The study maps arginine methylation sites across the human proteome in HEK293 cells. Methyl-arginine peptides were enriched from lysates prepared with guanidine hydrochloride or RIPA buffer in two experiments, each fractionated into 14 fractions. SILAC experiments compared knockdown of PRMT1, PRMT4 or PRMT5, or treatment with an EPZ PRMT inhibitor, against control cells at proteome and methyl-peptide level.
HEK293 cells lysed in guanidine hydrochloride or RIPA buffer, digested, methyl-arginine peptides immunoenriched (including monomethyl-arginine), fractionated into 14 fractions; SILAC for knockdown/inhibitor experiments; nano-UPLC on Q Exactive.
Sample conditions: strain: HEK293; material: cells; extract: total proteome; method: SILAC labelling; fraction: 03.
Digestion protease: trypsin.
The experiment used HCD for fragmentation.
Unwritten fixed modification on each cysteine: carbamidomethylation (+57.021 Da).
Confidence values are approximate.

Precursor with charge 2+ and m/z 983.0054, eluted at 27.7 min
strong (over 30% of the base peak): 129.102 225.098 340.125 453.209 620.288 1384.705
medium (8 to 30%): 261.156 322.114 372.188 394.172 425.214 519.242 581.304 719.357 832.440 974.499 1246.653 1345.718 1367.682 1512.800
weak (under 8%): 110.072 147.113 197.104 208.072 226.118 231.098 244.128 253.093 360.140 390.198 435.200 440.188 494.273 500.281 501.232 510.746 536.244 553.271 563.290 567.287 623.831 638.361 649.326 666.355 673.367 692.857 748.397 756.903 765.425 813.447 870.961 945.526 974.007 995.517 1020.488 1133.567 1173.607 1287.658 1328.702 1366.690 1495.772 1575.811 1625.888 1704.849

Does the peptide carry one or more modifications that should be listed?
No reportable modification.

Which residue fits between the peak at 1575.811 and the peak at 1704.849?
Subtraction gives 129.038, which matches the residue mass of glutamate (E) (129.043).

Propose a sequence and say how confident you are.
SHDLKPNGGNILVTEENK - 0.99

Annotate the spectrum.
110.072: imm(H), 129.102: y1-H2O, 147.113: y1, 197.104: a2, 225.098: b2, 231.098: int TE, 244.128: y2-NH3, 253.093: int HD, 261.156: y2, 322.114: b3-H2O, 340.125: b3, 360.140: int TEE, 372.188: y3-H2O, 390.198: y3, 425.214: a4, 435.200: b4-H2O, 440.188: int PNGGN, 453.209: b4, 494.273: int HDLK, 501.232: y4-H2O, 510.746: b10 2+, 519.242: y4, 553.271: int PNGGNI, 563.290: b5-H2O, 567.287: b11 2+, 581.304: b5, 620.288: y5, 623.831: b12 2+, 673.367: b13 2+, 692.857: y13 2+, 719.357: y6, 748.397: y14-NH3 2+, 756.903: y14 2+, 813.447: y15 2+, 832.440: y7, 870.961: y16 2+, 945.526: y8, 974.007: parent-H2O 2+, 974.499: parent-NH3 2+, 1020.488: b10, 1133.567: b11, 1173.607: y11, 1246.653: b12, 1287.658: y12, 1328.702: b13-NH3, 1345.718: b13, 1366.690: y13-H2O, 1367.682: y13-NH3, 1384.705: y13, 1495.772: y14-NH3, 1512.800: y14, 1575.811: b15, 1625.888: y15, 1704.849: b16

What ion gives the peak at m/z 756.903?
That peak, m/z 756.903, is y14 2+: the last 14 residues (KPNGGNILVTEENK), charge 2+.

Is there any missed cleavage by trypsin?
Missed sites: 0.